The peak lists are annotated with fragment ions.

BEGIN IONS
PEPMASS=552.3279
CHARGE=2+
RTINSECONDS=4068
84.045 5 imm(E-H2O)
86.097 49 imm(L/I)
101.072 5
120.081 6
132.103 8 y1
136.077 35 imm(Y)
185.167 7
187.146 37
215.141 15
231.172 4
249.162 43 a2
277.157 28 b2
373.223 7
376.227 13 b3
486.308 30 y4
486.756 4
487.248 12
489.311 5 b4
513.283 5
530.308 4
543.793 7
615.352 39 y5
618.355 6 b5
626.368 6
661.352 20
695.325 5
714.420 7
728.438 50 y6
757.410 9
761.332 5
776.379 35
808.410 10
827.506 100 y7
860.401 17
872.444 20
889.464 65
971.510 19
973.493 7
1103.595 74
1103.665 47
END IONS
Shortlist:
1) YIVIEPTRI, probability 99%
Modified residues: none; Precursor error: +2.4 ppm; Matched intensity: 47%; Bonds covered: 5 of 8; Protein match: Transmembrane protein 11, mitochondrial (TMEM11, P17152); Position in protein: 59-67; Observed mass: 1102.641 Da

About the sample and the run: Sample species: Homo sapiens. The sample: run type: fraction series; strain: SK-N-MC expressing HLA-A*02:01; material: cells; health: Ewing sarcoma; treatment: untreated; extract: HLA class I peptides (bb7.2 immunoprecipitation); fraction: 3. Proteolytic digestion was not part of the sample preparation. Acquired on Orbitrap Fusion.